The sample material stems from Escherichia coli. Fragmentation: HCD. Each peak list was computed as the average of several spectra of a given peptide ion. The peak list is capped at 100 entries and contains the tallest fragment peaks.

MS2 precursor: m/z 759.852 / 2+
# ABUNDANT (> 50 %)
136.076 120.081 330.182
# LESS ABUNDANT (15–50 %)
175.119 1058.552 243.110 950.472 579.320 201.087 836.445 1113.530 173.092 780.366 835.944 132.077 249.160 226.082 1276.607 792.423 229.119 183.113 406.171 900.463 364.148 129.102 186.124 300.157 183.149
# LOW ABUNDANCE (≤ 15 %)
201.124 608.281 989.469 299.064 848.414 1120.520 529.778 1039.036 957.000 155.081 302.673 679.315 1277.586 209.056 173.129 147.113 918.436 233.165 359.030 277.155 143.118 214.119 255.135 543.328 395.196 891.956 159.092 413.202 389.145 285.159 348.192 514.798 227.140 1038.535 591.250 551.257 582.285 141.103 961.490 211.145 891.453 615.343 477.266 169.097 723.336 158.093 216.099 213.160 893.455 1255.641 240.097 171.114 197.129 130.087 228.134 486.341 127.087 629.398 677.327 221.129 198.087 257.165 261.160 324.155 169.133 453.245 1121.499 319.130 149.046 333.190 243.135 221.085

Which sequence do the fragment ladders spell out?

The precursor has m/z 759.852 and charge 2+, which gives a neutral mass of 1517.689 Da.

y series, C-terminal end first, starting from the mass of water plus a proton (19.018):
y1 175.119: +156.101 = R
y(n) 551.257: +376.138 = a gap, left open
y(n) 608.281: +57.024 = G
y(n) 679.315: +71.034 = A
y(n) 780.366: +101.051 = T
y(n) 893.455: +113.089 = L/I
y(n) 950.472: +57.017 = G
y(n) 1113.530: +163.058 = Y
y(n) 1276.607: +163.077 = Y
MH+ - last y ion: 242.09 = a gap, perhaps N + Q

b series from the N-terminal end, starting value H+ (1.007):
b2 243.110: +242.103 = a gap, perhaps N + Q
b3 406.171: +163.061 = Y

The steps fix <gap 242.103>YYGLTAG<gap 376.138>R, where a mass stands for residues that they leave open. Leu and Ile weigh the same, so both are written L.

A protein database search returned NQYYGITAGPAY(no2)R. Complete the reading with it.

242.103 Da is NQ, whose residues add up to 242.102.
376.138 Da is PAY(no2), whose residues add up to 376.138.
Calculated mass 1517.690 Da; observed 1517.689 Da.

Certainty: firm, 99%
Ions assigned: Y immonium = 136.076, y1-NH3 = 158.093, y1 = 175.119, b2-NH3 = 226.082, b2 = 243.110, b3-NH3 = 389.145, b3 = 406.171, y4 = 551.257, y5-NH3 = 591.250, y5 = 608.281, y6 = 679.315, y7 = 780.366, y8 = 893.455, y9 = 950.472, y10 = 1113.530, y11 = 1276.607